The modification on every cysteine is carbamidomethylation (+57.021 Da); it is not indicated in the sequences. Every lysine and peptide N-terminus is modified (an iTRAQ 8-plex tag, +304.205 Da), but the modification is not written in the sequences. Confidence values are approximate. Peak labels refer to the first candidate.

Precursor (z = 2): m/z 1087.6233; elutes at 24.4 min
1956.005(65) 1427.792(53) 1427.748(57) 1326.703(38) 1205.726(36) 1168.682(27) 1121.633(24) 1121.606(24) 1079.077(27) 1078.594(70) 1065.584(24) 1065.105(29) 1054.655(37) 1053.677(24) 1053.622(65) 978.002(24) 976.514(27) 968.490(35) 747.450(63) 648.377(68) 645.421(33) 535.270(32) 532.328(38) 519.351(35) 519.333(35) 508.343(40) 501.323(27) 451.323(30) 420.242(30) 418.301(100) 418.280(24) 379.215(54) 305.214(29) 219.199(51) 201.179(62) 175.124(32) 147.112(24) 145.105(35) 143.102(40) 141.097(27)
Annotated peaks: y1 at 175.124, y3 at 379.215, y6 at 1053.622, y7 at 1168.682, y10 at 1427.792, b1 at 418.301, b2 at 519.351, b3 at 648.377, b4 at 747.450, b8 at 1121.606, p-H2O++ at 1078.594, whole tag at 305.214
Sequence: LTEVTASDKLEGFR
Match probability: 0.99
Elemental formula: C82[13C]14H160N24[15N]2O30
Precursor error: +5.4 ppm
Matched intensity: 39%
Backbone bonds with an ion: 8 of 13
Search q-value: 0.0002
Stretches of unproven order: T5-S7, K9-E11, G12-F13

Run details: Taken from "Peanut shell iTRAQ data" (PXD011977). The sample is from Arachis hypogaea. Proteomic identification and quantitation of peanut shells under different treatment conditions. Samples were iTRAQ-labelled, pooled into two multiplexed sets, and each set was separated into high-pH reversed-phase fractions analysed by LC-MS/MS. The sample: run type: fraction series; material: shell; extract: high-pH reversed-phase peptide fraction; itraq channels: mixed treatment conditions. enzyme=trypsin. Instrument for these spectra: TripleTOF 5600.